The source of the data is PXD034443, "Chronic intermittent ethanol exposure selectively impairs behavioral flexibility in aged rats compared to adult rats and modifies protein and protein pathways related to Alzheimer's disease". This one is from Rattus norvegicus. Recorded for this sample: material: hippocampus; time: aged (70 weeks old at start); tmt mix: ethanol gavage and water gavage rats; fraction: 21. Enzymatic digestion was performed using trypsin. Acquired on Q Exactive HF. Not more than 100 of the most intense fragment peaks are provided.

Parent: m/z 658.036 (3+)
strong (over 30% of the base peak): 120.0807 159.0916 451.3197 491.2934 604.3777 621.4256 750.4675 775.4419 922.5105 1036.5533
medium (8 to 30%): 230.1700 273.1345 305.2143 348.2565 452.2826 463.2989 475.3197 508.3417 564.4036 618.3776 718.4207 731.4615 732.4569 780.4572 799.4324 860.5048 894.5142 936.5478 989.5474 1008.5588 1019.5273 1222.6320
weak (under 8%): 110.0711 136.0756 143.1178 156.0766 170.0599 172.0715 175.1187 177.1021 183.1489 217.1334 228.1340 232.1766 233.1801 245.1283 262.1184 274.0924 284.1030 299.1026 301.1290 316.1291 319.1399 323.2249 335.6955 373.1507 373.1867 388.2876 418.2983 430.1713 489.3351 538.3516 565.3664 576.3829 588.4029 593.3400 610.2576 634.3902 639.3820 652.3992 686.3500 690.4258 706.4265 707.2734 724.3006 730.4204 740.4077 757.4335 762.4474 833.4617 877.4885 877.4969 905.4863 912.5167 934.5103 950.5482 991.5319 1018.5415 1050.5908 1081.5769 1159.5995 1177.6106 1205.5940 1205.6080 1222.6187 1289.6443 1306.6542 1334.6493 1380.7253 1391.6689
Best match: (+304.21)-WLNGFNWEGLK(+304.21) - 99%
Modified residues: a TMTpro tag on the N-terminus and a TMTpro tag on K11; Protein's organism: Rattus norvegicus; Neutral mass: 1971.086 Da
Peaks accounted for: 120.0807 [F immonium] | 159.0916 [W immonium] | 172.0715 [internal NG] | 228.1340 [internal LN] | 262.1184 [internal FN] | 273.1345 [internal NW-CO] | 301.1290 [internal NW] | 305.2143 [tag ion] | 316.1291 [internal WE] | 319.1399 [internal NGF] | 373.1507 [internal WEG] | 430.1713 [internal NWE] | 451.3197 [y(1)] | 463.2989 [a(1)] | 491.2934 [b(1)] | 564.4036 [y(2)] | 576.3829 [a(2)] | 604.3777 [b(2)] | 621.4256 [y(3)] | 690.4258 [a(3)] | 718.4207 [b(3)] | 732.4569 [y(4)-H2O] | 750.4675 [y(4)] | 757.4335 [b(4)-H2O] | 775.4419 [b(4)] | 894.5142 [a(5)] | 905.4863 [b(5)-NH3] | 922.5105 [b(5)] | 936.5478 [y(5)] | 1008.5588 [a(6)] | 1018.5415 [b(6)-H2O] | 1019.5273 [b(6)-NH3] | 1036.5533 [b(6)] | 1050.5908 [y(6)] | 1205.6080 [b(7)-NH3] | 1222.6320 [b(7)] | 1334.6493 [b(8)-NH3] | 1391.6689 [b(9)-NH3]
Probably co-isolated: (+304.21)-FLSQPFQVAEVFTGHMGK(+304.21), 4+, precursor 658.61. Ions: 508.3417 [y(2)] | 565.3664 [b(2)] | 639.3820 [y(3)] | 652.3992 [b(3)] | 780.4572 [b(4)] | 833.4617 [y(5)] | 934.5103 [y(6)] | 1081.5769 [y(7)] | 1380.7253 [y(10)]